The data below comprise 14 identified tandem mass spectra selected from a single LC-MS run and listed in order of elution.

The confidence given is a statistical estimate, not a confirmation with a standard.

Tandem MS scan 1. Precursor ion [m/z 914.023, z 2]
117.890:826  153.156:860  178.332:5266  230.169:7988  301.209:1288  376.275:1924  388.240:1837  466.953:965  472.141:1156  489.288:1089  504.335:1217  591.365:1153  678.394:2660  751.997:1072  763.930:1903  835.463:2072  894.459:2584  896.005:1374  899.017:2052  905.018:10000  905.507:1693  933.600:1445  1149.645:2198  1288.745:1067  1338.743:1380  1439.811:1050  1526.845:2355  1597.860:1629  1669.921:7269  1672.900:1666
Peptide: [TMT6plex]-ASTSK[TMT6plex]SESSQK[TMT6plex], probability 99%
Elemental formula: C68[13C]12H138N17[15N]3O27; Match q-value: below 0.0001; Stretches of unproven order: S4-K5, S6-E7
Assignments:
376.28,y1
504.34,y2
591.37,y3
678.39,y4
894.46,y6
1338.74,y8
1439.81,y9
1526.85,y10
763.93,y10^2
301.21,b1
388.24,b2
489.29,b3
1149.65,b7
905.02,prec-H2O^2
905.51,prec-NH3^2
230.17,intact tag

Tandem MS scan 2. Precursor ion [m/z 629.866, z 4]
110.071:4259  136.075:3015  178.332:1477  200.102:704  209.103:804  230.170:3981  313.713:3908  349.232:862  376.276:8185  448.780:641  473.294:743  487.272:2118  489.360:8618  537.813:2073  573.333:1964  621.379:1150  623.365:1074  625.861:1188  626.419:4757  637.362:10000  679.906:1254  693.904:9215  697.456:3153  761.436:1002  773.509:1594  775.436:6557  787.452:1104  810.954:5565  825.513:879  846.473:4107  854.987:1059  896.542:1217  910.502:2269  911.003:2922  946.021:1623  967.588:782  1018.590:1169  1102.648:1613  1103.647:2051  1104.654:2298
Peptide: [TMT6plex]-QETK[TMT6plex]EAQLYAAQAHLK[TMT6plex], probability 99%
Elemental formula: C104[13C]12H189N26[15N]3O32; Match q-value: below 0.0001; Stretches of unproven order: Q1-E2, T3-K4
Assignments:
376.28,y1
489.36,y2
626.42,y3
313.71,y3^2
697.46,y4
349.23,y4^2
825.51,y5
448.78,y6^2
967.59,y7
487.27,b2
473.29,b4^2
537.81,b5^2
573.33,b6^2
637.36,b7^2
693.90,b8^2
775.44,b9^2
810.95,b10^2
846.47,b11^2
910.50,b12^2
946.02,b13^2
200.10,int AQ
209.10,int AH
110.07,imm. H
136.08,imm. Y
230.17,intact tag
911.00,b12^2 M+1

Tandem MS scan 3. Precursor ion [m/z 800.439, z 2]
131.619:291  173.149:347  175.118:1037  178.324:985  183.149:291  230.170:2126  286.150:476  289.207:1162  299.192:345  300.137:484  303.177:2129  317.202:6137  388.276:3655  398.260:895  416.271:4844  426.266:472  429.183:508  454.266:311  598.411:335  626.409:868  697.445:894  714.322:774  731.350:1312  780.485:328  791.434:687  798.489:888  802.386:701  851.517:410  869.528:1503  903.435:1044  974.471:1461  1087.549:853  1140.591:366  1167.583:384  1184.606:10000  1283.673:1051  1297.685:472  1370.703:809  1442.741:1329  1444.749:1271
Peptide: [TMT6plex]-SVPLATAPMAEQR, probability 99%
Elemental formula: C66[13C]4H119N18[15N]O21S; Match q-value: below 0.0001; Stretches of unproven order: P8-E11
Assignments:
175.12,y1
303.18,y2
731.35,y6
802.39,y7
903.44,y8
974.47,y9
1087.55,y10
1184.61,y11
1283.67,y12
317.20,b1
416.27,b2
626.41,b4
697.45,b5
798.49,b6
869.53,b7
286.15,y2-NH3
714.32,y6-NH3
1167.58,y11-NH3
398.26,b2-H2O
780.49,b6-H2O
851.52,b7-H2O
289.21,a1
388.28,a2
598.41,a4
791.43,prec-H2O^2
300.14,int APM
429.18,int PMAE
454.27,int PLATA
230.17,intact tag

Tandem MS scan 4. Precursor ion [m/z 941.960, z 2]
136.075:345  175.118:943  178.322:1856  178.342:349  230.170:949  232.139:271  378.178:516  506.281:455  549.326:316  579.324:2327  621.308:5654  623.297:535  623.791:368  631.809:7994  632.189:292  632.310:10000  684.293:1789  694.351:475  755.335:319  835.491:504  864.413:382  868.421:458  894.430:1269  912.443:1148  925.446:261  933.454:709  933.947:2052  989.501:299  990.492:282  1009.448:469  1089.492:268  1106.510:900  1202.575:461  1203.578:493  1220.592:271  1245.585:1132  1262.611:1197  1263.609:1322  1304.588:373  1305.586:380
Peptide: [TMT6plex]-FEDPRDAEDAIYGR, probability 99%
Elemental formula: C79[13C]4H124N21[15N]O28; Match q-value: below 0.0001; Stretches of unproven order: F1-E2, P4-R5, A7-E8, A10-Y12
Assignments:
175.12,y1
232.14,y2
579.32,y5
694.35,y6
894.43,y8
1009.45,y9
1262.61,y11
631.81,y11^2
506.28,b2
621.31,b3
1304.59,b9
378.18,y3-NH3
1245.59,y11-NH3
623.30,y11-NH3^2
933.45,prec-NH3^2
684.29,int PRDAED
136.08,imm. Y
230.17,intact tag
632.31,y11^2 M+1
1263.61,y11 M+1
1305.59,b9 M+1

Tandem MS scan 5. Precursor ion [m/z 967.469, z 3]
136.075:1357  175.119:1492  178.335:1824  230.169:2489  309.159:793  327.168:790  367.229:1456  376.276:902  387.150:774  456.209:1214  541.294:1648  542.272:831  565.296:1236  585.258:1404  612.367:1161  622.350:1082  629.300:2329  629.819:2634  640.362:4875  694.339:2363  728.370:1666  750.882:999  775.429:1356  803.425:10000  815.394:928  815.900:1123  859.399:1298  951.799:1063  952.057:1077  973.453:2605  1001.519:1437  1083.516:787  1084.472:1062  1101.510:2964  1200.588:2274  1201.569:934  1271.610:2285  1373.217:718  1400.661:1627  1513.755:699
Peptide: [TMT6plex]-HSSVYPTQEELEAVQNMVSHTER, probability 99%
Elemental formula: C120[13C]4H195N34[15N]O43S; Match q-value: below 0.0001; Stretches of unproven order: P6-T7, N16-M17, H20-E22
Assignments:
175.12,y1
542.27,y4
629.30,y5
728.37,y6
973.45,y8
1101.51,y9
1200.59,y10
1271.61,y11
1400.66,y12
1513.76,y13
367.23,b1
541.29,b3
640.36,b4
803.43,b5
1001.52,b7
565.30,b8^2
629.82,b9^2
694.34,b10^2
750.88,b11^2
815.39,b12^2
622.35,b4-H2O
612.37,a4
775.43,a5
327.17,int PTQ
387.15,int QEE
456.21,int PTQE
136.08,imm. Y
230.17,intact tag
815.90,b12^2 M+1

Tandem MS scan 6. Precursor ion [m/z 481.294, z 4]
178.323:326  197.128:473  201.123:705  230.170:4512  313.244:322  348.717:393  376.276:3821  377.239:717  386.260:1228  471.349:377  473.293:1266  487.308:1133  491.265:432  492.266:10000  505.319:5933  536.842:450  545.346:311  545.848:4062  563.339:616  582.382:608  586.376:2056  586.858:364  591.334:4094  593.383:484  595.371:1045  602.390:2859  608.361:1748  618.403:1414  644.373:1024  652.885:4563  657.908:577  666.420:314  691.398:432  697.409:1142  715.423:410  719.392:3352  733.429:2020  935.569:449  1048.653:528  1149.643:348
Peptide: [TMT6plex]-FDVQLK[TMT6plex]DLEK[TMT6plex], probability 99%
Elemental formula: C80[13C]12H151N16[15N]3O24; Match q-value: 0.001; Stretches of unproven order: none
Assignments:
376.28,y1
505.32,y2
618.40,y3
733.43,y4
545.85,y5^2
602.39,y6^2
666.42,y7^2
377.24,b1
492.27,b2
591.33,b3
719.39,b4
595.37,b6^2
652.89,b7^2
487.31,y2-H2O
715.42,y4-H2O
536.84,y5-H2O^2
593.38,y6-H2O^2
657.91,y7-NH3^2
586.86,b6-NH3^2
644.37,b7-NH3^2
563.34,a3
691.40,a4
471.35,int LK[TMT6plex]
473.29,int K[TMT6plex]D
586.38,int LK[TMT6plex]D
230.17,intact tag

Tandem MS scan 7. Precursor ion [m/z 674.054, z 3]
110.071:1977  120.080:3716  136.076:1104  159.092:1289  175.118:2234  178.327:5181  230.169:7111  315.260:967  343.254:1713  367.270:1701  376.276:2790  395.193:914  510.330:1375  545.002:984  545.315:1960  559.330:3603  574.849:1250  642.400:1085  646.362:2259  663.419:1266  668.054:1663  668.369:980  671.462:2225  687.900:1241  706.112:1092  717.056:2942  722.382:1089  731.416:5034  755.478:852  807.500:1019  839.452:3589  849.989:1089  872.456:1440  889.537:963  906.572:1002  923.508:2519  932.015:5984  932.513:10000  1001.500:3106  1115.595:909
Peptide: [TMT6plex]-ITDSPEEIVQK[TMT6plex]FR, probability 99%
Elemental formula: C85[13C]8H152N20[15N]2O27; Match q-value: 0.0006; Stretches of unproven order: T2-D3, P5-E6, Q10-K11
Assignments:
175.12,y1
807.50,y4
906.57,y5
510.33,y6^2
574.85,y7^2
687.90,y9^2
731.42,y10^2
839.45,y12^2
343.25,b1
559.33,b3
646.36,b4
872.46,b6
1001.50,b7
849.99,b11^2
923.51,b12^2
889.54,y5-NH3
315.26,a1
668.05,prec-H2O^3
668.37,prec-NH3^3
120.08,imm. F
230.17,intact tag

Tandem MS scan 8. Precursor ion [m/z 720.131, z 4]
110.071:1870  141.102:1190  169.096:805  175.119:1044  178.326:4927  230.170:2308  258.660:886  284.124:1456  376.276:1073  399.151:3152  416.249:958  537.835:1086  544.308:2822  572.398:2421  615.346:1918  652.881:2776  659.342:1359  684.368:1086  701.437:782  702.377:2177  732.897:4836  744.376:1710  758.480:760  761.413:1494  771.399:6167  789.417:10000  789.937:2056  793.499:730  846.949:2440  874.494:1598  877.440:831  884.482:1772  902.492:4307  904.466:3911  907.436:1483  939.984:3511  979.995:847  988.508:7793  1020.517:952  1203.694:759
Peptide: [TMT6plex]-WQASSLPADDLC[Carbamidomethyl]TENAIMLK[TMT6plex]R, probability 99%
Elemental formula: C119[13C]8H207N31[15N]2O38S2; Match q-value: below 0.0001; Stretches of unproven order: S5-L6, D10-L11, T13-E14, N15-K20
Assignments:
175.12,y1
537.84,y7^2
652.88,y9^2
732.90,y10^2
846.95,y12^2
904.47,y13^2
939.98,y14^2
988.51,y15^2
659.34,y15^3
416.25,b1
544.31,b2
615.35,b3
702.38,b4
902.49,b6
980.00,y15-NH3^2
684.37,b4-H2O
771.40,b5-H2O
884.48,b6-H2O
874.49,a6
141.10,int PA-CO
169.10,int PA
284.12,int PAD
399.15,int PADD
230.17,intact tag

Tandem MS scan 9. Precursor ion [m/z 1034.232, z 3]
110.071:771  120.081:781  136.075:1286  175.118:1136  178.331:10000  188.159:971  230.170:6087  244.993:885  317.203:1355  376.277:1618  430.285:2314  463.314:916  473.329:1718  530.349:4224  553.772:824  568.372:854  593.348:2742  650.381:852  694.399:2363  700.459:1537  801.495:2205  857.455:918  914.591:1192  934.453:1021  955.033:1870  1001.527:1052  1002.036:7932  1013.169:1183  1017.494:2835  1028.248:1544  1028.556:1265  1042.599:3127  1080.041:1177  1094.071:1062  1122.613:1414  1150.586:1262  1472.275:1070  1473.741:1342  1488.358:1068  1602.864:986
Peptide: [TMT6plex]-SLYTYC[Carbamidomethyl]PETEEINK[TMT6plex]LTGIGPK[TMT6plex], probability 99%
Elemental formula: C131[13C]12H229N28[15N]3O42S; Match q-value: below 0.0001; Stretches of unproven order: P7-K14, G17-I18
Assignments:
376.28,y1
473.33,y2
530.35,y3
700.46,y5
801.50,y6
914.59,y7
1042.60,y15^2
1122.61,y16^2
317.20,b1
430.29,b2
593.35,b3
694.40,b4
857.46,b5
1017.49,b6
1094.07,b14^2
1150.59,b15^2
1028.25,prec-H2O^3
1028.56,prec-NH3^3
136.08,imm. Y
230.17,intact tag

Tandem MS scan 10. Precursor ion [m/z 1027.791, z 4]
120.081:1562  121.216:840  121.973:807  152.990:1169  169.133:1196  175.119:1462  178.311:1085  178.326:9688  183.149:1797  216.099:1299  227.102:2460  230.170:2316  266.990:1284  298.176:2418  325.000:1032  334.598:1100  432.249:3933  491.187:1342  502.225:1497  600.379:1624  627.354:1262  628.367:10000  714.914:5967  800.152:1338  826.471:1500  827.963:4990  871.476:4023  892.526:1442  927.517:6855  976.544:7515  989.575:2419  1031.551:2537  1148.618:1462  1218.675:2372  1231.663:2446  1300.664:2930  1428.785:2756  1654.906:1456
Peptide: [TMT6plex]-AMPVPTTPEFQSPVTTDQPISPEPITQPSC[Carbamidomethyl]IK[TMT6plex]R, probability 90%
Elemental formula: C176[13C]8H297N43[15N]2O56S2; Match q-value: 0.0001; Stretches of unproven order: A1-M2, P3-V4, P5-T6, P8-F10, Q11-T15, T16-Q18, P19-I20, P22-E23, P24-I25, T26-Q27, S29-K32
Assignments:
175.12,y1
892.53,y5
298.18,y5^3
989.58,y6
1218.68,y8
714.91,y10^2
1654.91,y12
827.96,y12^2
871.48,y13^2
976.54,y15^2
1148.62,y18^2
432.25,b2
628.37,b4
826.47,b6
927.52,b7
1300.66,b10
1031.55,y16-H2O^2
216.10,int QS
227.10,int PE
120.08,imm. F
230.17,intact tag

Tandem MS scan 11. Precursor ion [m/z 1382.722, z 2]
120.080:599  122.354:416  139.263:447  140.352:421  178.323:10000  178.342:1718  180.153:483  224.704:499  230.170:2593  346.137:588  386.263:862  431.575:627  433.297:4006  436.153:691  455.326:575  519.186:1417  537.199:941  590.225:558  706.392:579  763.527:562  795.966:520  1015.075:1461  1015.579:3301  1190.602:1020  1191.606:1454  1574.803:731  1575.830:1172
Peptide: [Acetyl]-MDFTAQPK[TMT6plex]PATALC[Carbamidomethyl]GVVSADGK[TMT6plex], probability 90%
Elemental formula: C115[13C]8H200N28[15N]2O37S2; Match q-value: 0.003; Stretches of unproven order: M1-F3, A5-Q6, P7-K8, P9-V17, S18-D20, G21-K22
Assignments:
433.30,y2
706.39,y5
1015.08,y16^2
436.15,b3
537.20,b4
1190.60,b8
519.19,b4-H2O
590.23,b5-H2O
120.08,imm. F
230.17,intact tag
1015.58,y16^2 M+1
1191.61,b8 M+1

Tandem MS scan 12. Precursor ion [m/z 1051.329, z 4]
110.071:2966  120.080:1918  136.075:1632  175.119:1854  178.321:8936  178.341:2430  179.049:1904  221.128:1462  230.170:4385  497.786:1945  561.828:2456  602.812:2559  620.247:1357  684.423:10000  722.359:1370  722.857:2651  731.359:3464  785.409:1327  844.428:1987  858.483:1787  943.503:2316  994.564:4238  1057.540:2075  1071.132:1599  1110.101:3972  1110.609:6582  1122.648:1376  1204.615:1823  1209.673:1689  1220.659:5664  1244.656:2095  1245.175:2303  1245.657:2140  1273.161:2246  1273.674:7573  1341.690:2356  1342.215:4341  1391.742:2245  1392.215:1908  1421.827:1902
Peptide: [Acetyl]-AAAAK[TMT6plex]PNNLSLVVHGPGDLRLENYPIPEPGPNEVLLR, probability 90%
Elemental formula: C186[13C]4H306N51[15N]O55; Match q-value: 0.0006; Stretches of unproven order: A1-K5, P6-L9, L11-V12, P16-D18, L19-I26, P27-E28, P29-L36
Assignments:
175.12,y1
994.56,y9
497.79,y9^2
1220.66,y11
1110.10,y19^2
1244.66,y22^2
1273.16,y23^2
1341.69,y24^2
684.42,b5
1122.65,b9
561.83,b9^2
1209.67,b10
1421.83,b12
110.07,imm. H
136.08,imm. Y
230.17,intact tag
1110.61,y19^2 M+1

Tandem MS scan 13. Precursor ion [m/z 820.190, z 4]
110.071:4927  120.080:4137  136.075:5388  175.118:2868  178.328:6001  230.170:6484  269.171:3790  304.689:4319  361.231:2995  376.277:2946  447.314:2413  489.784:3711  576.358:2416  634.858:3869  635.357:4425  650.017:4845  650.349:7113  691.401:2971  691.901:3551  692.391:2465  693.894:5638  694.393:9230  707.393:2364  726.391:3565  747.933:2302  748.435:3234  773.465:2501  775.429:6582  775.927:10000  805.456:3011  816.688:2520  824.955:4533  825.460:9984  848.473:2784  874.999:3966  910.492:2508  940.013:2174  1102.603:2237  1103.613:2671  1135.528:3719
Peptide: [TMT6plex]-ATRPEELLELLGGSHDLDSNQAAMVLIR, probability 90%
Elemental formula: C138[13C]4H238N39[15N]O46S; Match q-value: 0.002; Stretches of unproven order: A1-E9, G12-S14, H15-D16, L17-D18, S19-Q21, A22-I27
Assignments:
175.12,y1
773.47,y7
1102.60,y10
634.86,b9^2
691.40,b10^2
747.93,b11^2
848.47,b14^2
650.02,b16^3
110.07,imm. H
230.17,intact tag
635.36,b9^2 M+1
650.35,b16^3 M+1
691.90,b10^2 M+1
748.44,b11^2 M+1
1103.61,y10 M+1

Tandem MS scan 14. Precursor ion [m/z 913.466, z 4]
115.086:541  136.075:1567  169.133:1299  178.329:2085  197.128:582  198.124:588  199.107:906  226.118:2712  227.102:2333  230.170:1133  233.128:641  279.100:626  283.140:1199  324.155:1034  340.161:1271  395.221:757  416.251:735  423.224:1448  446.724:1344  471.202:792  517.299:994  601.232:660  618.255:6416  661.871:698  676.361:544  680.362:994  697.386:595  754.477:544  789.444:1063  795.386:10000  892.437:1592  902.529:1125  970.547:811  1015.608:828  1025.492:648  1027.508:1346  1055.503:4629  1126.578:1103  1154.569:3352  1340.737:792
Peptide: [TMT6plex]-WTYDPYVPEPVPWLK[TMT6plex]SEISSTVPQGGME, probability 90%
Elemental formula: C164[13C]8H254N34[15N]2O49S; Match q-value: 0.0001; Stretches of unproven order: P8-V22, P23-G26, M27-E28
Assignments:
279.10,y2
618.26,y6
416.25,b1
517.30,b2
680.36,b3
795.39,b4
892.44,b5
1055.50,b6
1154.57,b7
601.23,y6-NH3
1027.51,a6
1126.58,a7
169.13,int VP-CO
197.13,int VP
198.12,int PQ-CO
199.11,int PE-CO
226.12,int PQ
227.10,int PE
283.14,int PQG
324.16,int PEP
340.16,int PQGG
423.22,int VPEP
471.20,int PQGGM
754.48,int PWLK[TMT6plex]
136.08,imm. Y
230.17,intact tag
Likely co-fragmented peptide: [TMT6plex]-QFGNILILSGDVNLAESDLAYTR (3+, m/z 913.49): b4 676.36, b5 789.44, b6 902.53, b7 1015.61, y9 1025.49

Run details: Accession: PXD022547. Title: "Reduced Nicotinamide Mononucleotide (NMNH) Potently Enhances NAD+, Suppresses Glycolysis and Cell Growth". Species: Homo sapiens. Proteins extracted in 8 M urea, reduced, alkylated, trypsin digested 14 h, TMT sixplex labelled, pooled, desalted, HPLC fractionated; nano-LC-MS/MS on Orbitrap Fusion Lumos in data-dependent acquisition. The protein sample was treated with trypsin for digestion. Instrument: Orbitrap Fusion Lumos; fragmentation: HCD.